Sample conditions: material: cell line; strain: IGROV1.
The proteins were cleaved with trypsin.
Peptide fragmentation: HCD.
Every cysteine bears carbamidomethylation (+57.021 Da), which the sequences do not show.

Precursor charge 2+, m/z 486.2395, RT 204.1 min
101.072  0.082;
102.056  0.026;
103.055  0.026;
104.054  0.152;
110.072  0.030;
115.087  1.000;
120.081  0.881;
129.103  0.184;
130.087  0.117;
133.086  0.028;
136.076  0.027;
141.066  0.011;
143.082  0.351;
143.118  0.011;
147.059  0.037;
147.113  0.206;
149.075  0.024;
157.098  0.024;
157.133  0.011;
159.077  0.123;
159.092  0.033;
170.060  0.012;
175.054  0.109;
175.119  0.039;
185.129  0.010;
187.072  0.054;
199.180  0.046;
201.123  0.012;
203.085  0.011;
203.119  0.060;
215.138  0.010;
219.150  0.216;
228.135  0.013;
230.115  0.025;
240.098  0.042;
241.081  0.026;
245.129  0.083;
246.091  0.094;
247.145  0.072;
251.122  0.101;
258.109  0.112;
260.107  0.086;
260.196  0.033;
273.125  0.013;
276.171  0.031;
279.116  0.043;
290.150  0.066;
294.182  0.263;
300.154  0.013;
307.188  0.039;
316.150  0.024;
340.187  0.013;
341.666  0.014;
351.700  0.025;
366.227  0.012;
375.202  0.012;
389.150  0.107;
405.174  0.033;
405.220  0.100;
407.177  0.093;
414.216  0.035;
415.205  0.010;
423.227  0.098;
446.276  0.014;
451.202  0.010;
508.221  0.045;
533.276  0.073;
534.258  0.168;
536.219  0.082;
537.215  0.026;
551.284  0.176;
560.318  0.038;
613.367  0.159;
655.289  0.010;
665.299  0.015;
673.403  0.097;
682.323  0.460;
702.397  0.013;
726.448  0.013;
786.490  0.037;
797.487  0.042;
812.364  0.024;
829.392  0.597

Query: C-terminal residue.
K (lysine).

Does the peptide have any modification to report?
The answer is yes: carbamylation on the N-terminus.

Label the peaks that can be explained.
y1 at 147.113, y2 at 294.182, y3 at 423.227, y4 at 551.284, y5 at 682.323, y5^2 at 341.666, y6 at 829.392, y6^2 at 415.205, b1 at 143.082, b2 at 290.150, y1-H2O at 129.103, y1-NH3 at 130.087, y2-H2O at 276.171, y4-H2O at 533.276, y4-NH3 at 534.258, y5-NH3 at 665.299, y6-NH3 at 812.364, a1 at 115.087, internal QE-CO at 230.115, internal QE-H2O at 240.098, internal FM-CO at 251.122, internal QE at 258.109, internal MQ at 260.107, internal FM at 279.116, internal MQE at 389.150, internal FMQ at 407.177, internal FMQE at 536.219, imm(Q) at 101.072, imm(E) at 102.056, imm(M) at 104.054, imm(F) at 120.081

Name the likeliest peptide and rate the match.
[+43.0058]-VFMQEFK
ID confidence: almost certain

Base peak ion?
It is a1 at m/z 115.087: the first residue (V), charge 1+, minus CO.

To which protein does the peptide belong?
Actin-related protein 2/3 complex subunit 2 (ARPC2, O15144), residues 180 to 186.

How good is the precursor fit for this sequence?
Taking 486.2364 as the calculated m/z, the error equals +6.4 ppm.

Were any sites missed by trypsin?
No.